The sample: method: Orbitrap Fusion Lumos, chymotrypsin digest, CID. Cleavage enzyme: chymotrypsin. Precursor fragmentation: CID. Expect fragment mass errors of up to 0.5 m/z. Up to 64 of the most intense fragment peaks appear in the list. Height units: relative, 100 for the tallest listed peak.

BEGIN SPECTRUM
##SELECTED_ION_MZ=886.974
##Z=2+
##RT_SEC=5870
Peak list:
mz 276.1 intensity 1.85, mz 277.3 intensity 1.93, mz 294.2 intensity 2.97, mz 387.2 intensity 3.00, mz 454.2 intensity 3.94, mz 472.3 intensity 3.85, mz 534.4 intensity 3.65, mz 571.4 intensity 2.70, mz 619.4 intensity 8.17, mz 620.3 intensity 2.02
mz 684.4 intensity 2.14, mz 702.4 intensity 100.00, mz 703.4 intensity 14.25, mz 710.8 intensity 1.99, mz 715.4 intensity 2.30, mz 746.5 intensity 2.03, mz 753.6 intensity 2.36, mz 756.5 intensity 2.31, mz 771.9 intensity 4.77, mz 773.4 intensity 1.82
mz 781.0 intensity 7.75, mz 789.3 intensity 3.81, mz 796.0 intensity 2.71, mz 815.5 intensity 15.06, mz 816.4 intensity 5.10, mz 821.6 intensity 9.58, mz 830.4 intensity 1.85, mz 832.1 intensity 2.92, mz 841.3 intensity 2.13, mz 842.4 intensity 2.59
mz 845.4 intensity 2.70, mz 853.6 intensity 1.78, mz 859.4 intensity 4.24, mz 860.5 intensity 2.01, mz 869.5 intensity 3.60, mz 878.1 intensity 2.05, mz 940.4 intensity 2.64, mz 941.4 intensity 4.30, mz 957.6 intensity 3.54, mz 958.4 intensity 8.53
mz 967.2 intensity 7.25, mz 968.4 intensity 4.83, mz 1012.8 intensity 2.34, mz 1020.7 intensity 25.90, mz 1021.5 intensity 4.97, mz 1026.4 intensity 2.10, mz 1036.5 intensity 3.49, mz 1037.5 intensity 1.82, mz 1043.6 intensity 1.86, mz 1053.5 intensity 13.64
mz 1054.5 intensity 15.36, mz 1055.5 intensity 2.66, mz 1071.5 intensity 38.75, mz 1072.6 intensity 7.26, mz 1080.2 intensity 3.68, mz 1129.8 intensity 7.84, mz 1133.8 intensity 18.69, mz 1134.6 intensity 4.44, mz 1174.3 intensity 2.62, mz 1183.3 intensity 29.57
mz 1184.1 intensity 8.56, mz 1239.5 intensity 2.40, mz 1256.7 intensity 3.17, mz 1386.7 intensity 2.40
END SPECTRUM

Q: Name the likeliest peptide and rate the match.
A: LVGSC(cam)GQNAALPAFRVL (strong)

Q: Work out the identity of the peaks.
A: y6 702.4, b11 or y10 1071.5, b11-NH3 1054.5, y7 815.5, y6 M+1 703.4, b11-H2O 1053.5, b16²⁺ or y16-H2O²⁺ 821.6, b10 958.4, y15²⁺ 781.0, b10-NH3 941.4, a9 859.4, y4 534.4, y9 957.6, y12 1256.7, y3 387.2, b11-NH3 M+1 1055.5, b10-H2O 940.4, b13 1239.5, b14 1386.7, b7-H2O 684.4, p-H2O²⁺ 878.1